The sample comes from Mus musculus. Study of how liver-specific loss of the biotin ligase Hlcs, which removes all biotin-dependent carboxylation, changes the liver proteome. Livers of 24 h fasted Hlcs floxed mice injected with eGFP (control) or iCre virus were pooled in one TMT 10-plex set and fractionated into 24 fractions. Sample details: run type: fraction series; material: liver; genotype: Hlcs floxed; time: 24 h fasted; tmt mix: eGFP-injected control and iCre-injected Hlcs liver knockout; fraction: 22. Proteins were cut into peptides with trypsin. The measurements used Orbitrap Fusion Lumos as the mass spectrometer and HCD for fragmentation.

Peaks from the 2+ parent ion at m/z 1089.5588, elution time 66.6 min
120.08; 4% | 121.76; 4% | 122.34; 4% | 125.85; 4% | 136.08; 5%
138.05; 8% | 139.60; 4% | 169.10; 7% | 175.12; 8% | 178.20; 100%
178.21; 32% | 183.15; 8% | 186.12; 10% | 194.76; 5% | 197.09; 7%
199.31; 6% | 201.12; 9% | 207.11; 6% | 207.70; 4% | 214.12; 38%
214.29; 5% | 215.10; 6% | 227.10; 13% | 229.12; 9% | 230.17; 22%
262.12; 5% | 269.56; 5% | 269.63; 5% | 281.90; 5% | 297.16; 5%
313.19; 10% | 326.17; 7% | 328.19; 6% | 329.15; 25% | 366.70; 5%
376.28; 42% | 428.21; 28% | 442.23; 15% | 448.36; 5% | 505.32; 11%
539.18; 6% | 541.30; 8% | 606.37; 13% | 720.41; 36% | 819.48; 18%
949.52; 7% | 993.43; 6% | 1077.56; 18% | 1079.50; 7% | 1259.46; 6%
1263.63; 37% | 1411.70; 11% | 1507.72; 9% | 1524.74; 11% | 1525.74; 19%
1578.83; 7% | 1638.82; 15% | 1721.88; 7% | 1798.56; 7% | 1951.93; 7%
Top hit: VNVDIINFGEEEVNTEK[TMT6plex]
Confidence in the match: 0.99
Elemental formula: C92[13C]4H153N22[15N]O34 | Calculated mass: 2177.1055 Da | Precursor mass error: -1.1 ppm | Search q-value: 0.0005 | Protein's organism: Mus musculus | Neutral mass: 2177.103 Da | Residues the ladder does not order: V1-N2, N7-F8, G9-E10
Fragment matches:
120.08  F immonium
186.12  a2
197.09  b2-NH3
214.12  b2
230.17  cleaved tag
313.19  b3
328.19  int. VDI
329.15  int. NVD
376.28  y1
428.21  b4
442.23  int. NVDI
505.32  y2
541.30  b5
606.37  y3
720.41  y4
819.48  y5
1077.56  y7
1263.63  y9
1507.72  y11-NH3
1524.74  y11
1525.74  y11 isotope